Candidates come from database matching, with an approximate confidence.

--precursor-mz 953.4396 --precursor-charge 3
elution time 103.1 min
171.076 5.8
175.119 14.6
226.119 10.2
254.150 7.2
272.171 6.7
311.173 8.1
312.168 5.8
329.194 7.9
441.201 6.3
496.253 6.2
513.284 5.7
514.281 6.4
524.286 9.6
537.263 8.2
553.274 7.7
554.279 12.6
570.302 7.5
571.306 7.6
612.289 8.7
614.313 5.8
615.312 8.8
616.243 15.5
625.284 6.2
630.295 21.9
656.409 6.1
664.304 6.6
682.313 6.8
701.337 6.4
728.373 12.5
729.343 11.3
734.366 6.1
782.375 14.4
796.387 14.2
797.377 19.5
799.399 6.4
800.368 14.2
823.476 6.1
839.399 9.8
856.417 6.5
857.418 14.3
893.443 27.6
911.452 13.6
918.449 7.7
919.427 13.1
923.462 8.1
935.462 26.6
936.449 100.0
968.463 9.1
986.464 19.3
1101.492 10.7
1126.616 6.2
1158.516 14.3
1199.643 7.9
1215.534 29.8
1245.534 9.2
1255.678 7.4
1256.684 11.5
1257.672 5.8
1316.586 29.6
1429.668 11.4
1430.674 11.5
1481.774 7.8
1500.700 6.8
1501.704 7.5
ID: MGPSSAVPGDSMQLAITGGN[Deamidated]EEGFFTTR
Confidence: 90%
Elemental formula: C121H188N32O44S2
Mass error: +2.5 ppm
Share of listed intensity explained: 35%
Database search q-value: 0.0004
Protein's organism: Homo sapiens
Order not shown by the fragments: M1-V7, P8-Q13, G23-F24, F25-T27
Fragment annotation: 175.12 is y1, 254.15 is internal VPG, 524.29 is y4, 612.29 is b7-H2O, 616.24 is internal PGDSMQ, 630.30 is b7, 728.37 is y6, 839.40 is y7-H2O, 857.42 is y7, 968.46 is y8-H2O, 986.46 is y8, 1101.49 is y9, 1158.52 is y10, 1215.53 is y11, 1245.53 is b13, 1316.59 is y12, 1429.67 is b15, 1430.67 is b15+i, 1500.70 is y14, 1501.70 is y14+i

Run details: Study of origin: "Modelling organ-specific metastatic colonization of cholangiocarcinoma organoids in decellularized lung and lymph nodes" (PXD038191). Species: Homo sapiens. The sample: material: decellularized lung tissue. enzyme=trypsin. Spectra were acquired by HCD fragmentation; the instrument was Orbitrap Fusion Lumos.